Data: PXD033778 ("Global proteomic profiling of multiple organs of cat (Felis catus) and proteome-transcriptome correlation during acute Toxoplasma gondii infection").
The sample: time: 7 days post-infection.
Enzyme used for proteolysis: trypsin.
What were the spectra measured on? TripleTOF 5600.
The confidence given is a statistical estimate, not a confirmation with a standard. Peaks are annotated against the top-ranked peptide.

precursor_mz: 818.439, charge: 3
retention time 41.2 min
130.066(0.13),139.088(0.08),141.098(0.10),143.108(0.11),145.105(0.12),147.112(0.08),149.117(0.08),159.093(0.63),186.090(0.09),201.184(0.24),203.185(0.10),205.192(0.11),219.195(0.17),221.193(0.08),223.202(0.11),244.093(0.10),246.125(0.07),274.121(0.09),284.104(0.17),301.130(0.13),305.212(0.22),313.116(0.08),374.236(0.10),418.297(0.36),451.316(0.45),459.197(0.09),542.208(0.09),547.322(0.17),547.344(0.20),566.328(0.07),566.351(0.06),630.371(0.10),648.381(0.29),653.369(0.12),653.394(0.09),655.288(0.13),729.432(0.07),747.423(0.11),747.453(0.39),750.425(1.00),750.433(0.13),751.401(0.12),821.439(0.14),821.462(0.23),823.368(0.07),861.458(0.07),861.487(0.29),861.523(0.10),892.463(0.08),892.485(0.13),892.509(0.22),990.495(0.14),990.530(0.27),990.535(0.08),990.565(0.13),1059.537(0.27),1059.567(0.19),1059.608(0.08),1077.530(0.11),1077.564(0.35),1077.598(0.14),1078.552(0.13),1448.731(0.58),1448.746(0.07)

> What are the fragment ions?
mz,ion
159.093,Imm-W
244.093,int NE
301.130,int WN
305.212,cleaved tag
418.297,b1
451.316,y1
459.197,int SWNA
547.344,b2
566.351,y2
630.371,b3-H2O
648.381,b3
653.369,y3
729.432,b4-H2O
747.453,b4
750.433,y4
821.462,y5
861.487,b5
892.509,y6
990.535,b6
1059.567,b7-H2O
1059.608,y8-NH3
1077.564,b7
1448.731,b10

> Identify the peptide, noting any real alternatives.
[iTRAQ8plex]-IETVNESWNALAAPSDK[iTRAQ8plex] (confident, 99%)

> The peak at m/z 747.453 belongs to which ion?
m/z 747.453 is due to b4, that is, the first 4 residues (IETV), charge 1+.